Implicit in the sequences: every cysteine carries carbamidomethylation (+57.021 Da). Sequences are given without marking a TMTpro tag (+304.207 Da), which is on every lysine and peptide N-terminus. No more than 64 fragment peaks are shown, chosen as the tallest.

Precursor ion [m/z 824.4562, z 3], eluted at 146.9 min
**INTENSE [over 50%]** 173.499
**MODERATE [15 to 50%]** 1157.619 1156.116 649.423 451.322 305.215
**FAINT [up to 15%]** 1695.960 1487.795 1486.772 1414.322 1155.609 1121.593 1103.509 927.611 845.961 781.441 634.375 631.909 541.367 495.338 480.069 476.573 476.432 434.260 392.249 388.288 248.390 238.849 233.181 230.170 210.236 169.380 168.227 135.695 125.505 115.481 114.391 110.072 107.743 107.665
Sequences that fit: {"SLEFSYEDDKPTK": "high"}
PTMs: only the fixed ones; Elemental formula: C93[13C]21H178N18[15N]6O35; Monoisotopic mass: 2470.3413 Da; Error: +2.2 ppm; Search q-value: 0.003; Source protein: Peroxidasin homolog (Pxdn, Q3UQ28); Protein's organism: Mus musculus; Measured neutral mass: 2470.347 Da; Order taken from the database: L2-E3, S5-D9, P11-T12
Fragment matches:
  305.215 whole tag
  392.249 b1
  451.322 y1
  541.367 y4(2+)
  634.375 b3
  649.423 y3
  781.441 b4
  845.961 y9(2+)

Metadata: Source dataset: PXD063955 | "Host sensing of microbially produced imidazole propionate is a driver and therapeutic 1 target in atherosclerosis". Sample species: Mus musculus. The digesting enzyme was trypsin. MS instrument: Orbitrap Fusion | fragmentation: HCD.